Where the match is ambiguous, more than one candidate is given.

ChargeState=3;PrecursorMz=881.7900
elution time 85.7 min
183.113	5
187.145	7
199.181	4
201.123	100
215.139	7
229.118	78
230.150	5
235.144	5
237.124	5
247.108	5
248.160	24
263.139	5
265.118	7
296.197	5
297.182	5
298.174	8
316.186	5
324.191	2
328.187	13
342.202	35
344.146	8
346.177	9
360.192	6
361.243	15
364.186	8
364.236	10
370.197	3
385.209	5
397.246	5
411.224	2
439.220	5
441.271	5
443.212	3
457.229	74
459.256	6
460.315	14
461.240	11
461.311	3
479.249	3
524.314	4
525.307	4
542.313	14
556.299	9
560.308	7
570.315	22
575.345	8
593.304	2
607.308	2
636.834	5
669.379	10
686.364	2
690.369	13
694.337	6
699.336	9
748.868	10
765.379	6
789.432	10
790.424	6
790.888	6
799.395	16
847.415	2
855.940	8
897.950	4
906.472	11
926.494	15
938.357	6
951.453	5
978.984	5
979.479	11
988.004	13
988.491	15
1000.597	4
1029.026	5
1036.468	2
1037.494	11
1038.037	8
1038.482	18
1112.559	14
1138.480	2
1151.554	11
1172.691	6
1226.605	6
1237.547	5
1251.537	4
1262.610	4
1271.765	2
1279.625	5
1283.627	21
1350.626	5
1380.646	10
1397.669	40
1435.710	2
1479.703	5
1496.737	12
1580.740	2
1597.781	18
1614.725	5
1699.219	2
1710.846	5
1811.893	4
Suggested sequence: DLLDIVYTLTVNGNGEHVDDVLTK (prob. 99%)
PTMs: none; Chemical formula: C116H187N29O41; Matched intensity: 74%; From protein: Leucine-rich PPR motif-containing protein, mitochondrial (bsf, Q9VJ86); Protein positions: 282-305; Organism: Drosophila melanogaster; Measured neutral mass: 2642.348 Da; Order taken from the database: D1-L2, G15-E16, T23-K24
Fragment annotation: 248.160 is y(2)+, 361.243 is y(3)+, 460.315 is y(4)+, 575.345 is y(5)+, 690.369 is y(6)+, 789.432 is y(7)+, 926.494 is y(8)+, 1112.559 is y(10)+, 1226.605 is y(11)+, 1283.627 is y(12)+, 1397.669 is y(13)+, 699.336 is y(13)++, 1496.737 is y(14)+, 748.868 is y(14)++, 1597.781 is y(15)+, 799.395 is y(15)++, 1710.846 is y(16)+, 855.940 is y(16)++, 1811.893 is y(17)+, 906.472 is y(17)++, 988.004 is y(18)++, 229.118 is b(2)+, 342.202 is b(3)+, 457.229 is b(4)+, 570.315 is b(5)+, 669.379 is b(6)+, 230.150 is y(2)-H2O+, 1380.646 is y(13)-NH3+, 1479.703 is y(14)-NH3+, 1580.740 is y(15)-NH3+, 790.888 is y(15)-NH3++, 847.415 is y(16)-NH3++, 897.950 is y(17)-NH3++, 978.984 is y(18)-H2O++, 979.479 is y(18)-NH3++, 1029.026 is y(19)-NH3++, 324.191 is b(3)-H2O+, 439.220 is b(4)-H2O+, 201.123 is a(2)+, 187.145 is internal TL-CO, 215.139 is internal TL, 235.144 is internal VY-CO, 237.124 is internal YT-CO, 247.108 is internal YT-H2O, 263.139 is internal VY, 265.118 is internal YT, 298.174 is internal TLT-H2O, 316.186 is internal TLT, 328.187 is internal DIV, 346.177 is internal VYT-H2O, 364.186 is internal VYT, 441.271 is internal LDIV, 443.212 is internal DDVL, 479.249 is internal YTLT

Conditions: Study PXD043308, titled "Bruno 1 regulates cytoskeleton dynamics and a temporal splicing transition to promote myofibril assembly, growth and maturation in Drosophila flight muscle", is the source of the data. Species sampled: Drosophila melanogaster. Proteins were proteolysed with trypsin. Setup: Q Exactive HF, HCD.